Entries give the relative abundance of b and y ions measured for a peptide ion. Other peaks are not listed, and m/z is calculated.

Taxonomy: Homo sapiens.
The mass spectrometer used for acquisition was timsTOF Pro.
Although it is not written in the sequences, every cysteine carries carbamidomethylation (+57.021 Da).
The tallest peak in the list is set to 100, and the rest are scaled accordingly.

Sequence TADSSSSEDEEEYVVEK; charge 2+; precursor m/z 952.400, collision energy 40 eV
(276.155) 100.0 [y2]
(288.119) 96.5 [b3]
(375.151) 72.1 [b4]
(375.224) 84.9 [y3]
(462.183) 94.2 [b5]
(474.292) 59.3 [y4]
(549.215) 50.0 [b6]
(636.247) 58.2 [b7]
(637.356) 47.7 [y5]
(765.290) 55.8 [b8]
(766.398) 24.4 [y6]
(895.441) 48.8 [y7]
(1009.359) 74.4 [b10]
(1024.483) 76.8 [y8]
(1138.402) 11.6 [b11]
(1139.510) 57.0 [y9]
(1267.444) 15.1 [b12]
(1268.553) 65.1 [y10]
(1355.585) 59.3 [y11]
(1430.508) 23.3 [b13]
(1442.617) 24.4 [y12]
(1529.576) 37.2 [b14]

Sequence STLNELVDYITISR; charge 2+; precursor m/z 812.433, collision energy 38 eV
(262.151) 94.7 [y2]
(302.171) 40.2 [b3]
(375.235) 39.6 [y3]
(416.214) 46.8 [b4]
(476.283) 85.8 [y4]
(545.257) 91.7 [b5]
(589.367) 46.8 [y5]
(658.341) 24.3 [b6]
(752.430) 50.9 [y6]
(757.409) 5.9 [b7]
(867.457) 65.7 [y7]
(872.436) 66.3 [b8]
(966.525) 100.0 [y8]
(1079.609) 65.7 [y9]
(1208.652) 6.5 [y10]
(1249.631) 30.2 [b11]
(1322.695) 42.6 [y11]
(1435.779) 13.6 [y12]

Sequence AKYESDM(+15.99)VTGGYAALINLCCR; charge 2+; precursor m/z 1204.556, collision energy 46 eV
(495.180) 55.0 [y3]
(694.304) 100.0 [b6]
(722.307) 36.3 [y5]
(835.391) 63.8 [y6]
(841.340) 47.5 [b7]
(940.408) 81.2 [b8]
(948.475) 33.7 [y7]
(1019.513) 58.7 [y8]
(1041.456) 88.8 [b9]
(1367.656) 32.5 [y12]

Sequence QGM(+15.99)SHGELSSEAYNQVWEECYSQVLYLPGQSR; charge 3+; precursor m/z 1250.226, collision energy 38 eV
(262.151) 20.7 [y2]
(544.284) 100.0 [y5]
(657.368) 77.9 [y6]
(818.339) 27.9 [b15^2+]
(820.431) 42.8 [y7]
(856.362) 35.6 [b8]
(867.873) 35.1 [b16^2+]
(933.515) 17.3 [y8]
(1025.434) 38.0 [b18^2+]
(1030.426) 18.3 [b10]
(1032.584) 18.8 [y9]
(1089.955) 46.1 [b19^2+]
(1121.533) 12.5 [y18^2+]
(1251.502) 18.8 [b21^2+]
(1295.018) 23.6 [b22^2+]
(1403.642) 33.6 [y23^2+]
(1408.582) 4.8 [b24^2+]
(1465.124) 28.4 [b25^2+]
(1546.656) 20.7 [b26^2+]
(1603.198) 17.3 [b27^2+]

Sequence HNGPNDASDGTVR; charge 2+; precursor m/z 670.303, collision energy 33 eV
(252.109) 25.0 [b2]
(274.187) 7.0 [y2]
(309.131) 14.6 [b3]
(432.257) 100.0 [y4]
(520.226) 17.0 [b5]
(547.283) 29.8 [y5]
(634.315) 31.1 [y6]
(635.253) 34.1 [b6]
(705.353) 56.3 [y7]
(706.290) 30.2 [b7]
(793.322) 18.0 [b8]
(820.380) 17.0 [y8]
(908.349) 24.3 [b9]
(934.422) 12.5 [y9]
(1031.475) 21.8 [y10]
(1066.418) 3.0 [b11]
(1088.497) 69.1 [y11]
(1165.487) 9.3 [b12]
(1202.540) 29.5 [y12]

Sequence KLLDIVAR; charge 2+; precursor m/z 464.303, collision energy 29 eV
(242.186) 6.0 [b2]
(246.156) 4.1 [y2]
(345.224) 9.2 [y3]
(355.270) 3.9 [b3]
(458.309) 53.5 [y4]
(470.297) 6.0 [b4]
(573.336) 45.0 [y5]
(583.381) 2.8 [b5]
(682.450) 3.9 [b6]
(686.420) 100.0 [y6]
(799.504) 42.9 [y7]

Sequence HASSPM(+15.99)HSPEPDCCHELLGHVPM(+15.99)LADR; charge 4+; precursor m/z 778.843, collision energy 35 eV
(382.661) 87.2 [b7^2+]
(383.167) 20.5 [b4]
(426.177) 100.0 [b8^2+]
(474.267) 53.9 [y4]
(477.745) 61.5 [y8^2+]
(506.256) 51.3 [y9^2+]
(539.225) 48.7 [b10^2+]
(619.340) 50.4 [y11^2+]
(627.255) 74.4 [b6]
(718.355) 23.1 [y6]
(764.314) 17.9 [b7]
(805.295) 22.2 [b14^2+]
(817.424) 23.9 [y7]
(832.406) 40.2 [y14^2+]
(851.346) 62.4 [b8]
(948.399) 80.3 [b9]
(1011.504) 37.6 [y9]
(1018.461) 45.3 [y17^2+]
(1077.442) 39.3 [b10]
(1079.941) 50.4 [b19^2+]
(1131.509) 56.4 [y19^2+]
(1175.025) 84.6 [y20^2+]

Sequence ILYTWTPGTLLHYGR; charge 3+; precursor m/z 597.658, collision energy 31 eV
(390.239) 31.2 [b3]
(395.204) 42.7 [y3]
(458.754) 23.6 [y8^2+]
(507.280) 100.0 [y9^2+]
(532.263) 29.3 [y4]
(557.804) 65.6 [y10^2+]
(645.347) 24.2 [y5]
(650.844) 29.9 [y11^2+]
(701.367) 38.2 [y12^2+]
(758.431) 35.0 [y6]
(859.478) 27.4 [y7]
(916.500) 29.3 [y8]
(1013.553) 43.3 [y9]
(1114.600) 40.8 [y10]
(1300.680) 31.8 [y11]

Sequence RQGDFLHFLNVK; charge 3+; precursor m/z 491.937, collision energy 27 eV
(246.181) 37.5 [y2]
(360.224) 30.2 [y3]
(379.221) 46.8 [y6^2+]
(427.717) 43.4 [b7^2+]
(457.215) 100.0 [b4]
(473.308) 29.8 [y4]
(501.251) 50.2 [b8^2+]
(557.793) 46.3 [b9^2+]
(604.284) 79.5 [b5]
(614.815) 24.9 [b10^2+]
(620.377) 44.4 [y5]
(664.349) 18.5 [b11^2+]
(717.368) 87.3 [b6]
(757.436) 50.2 [y6]
(854.427) 19.5 [b7]
(1001.495) 20.0 [b8]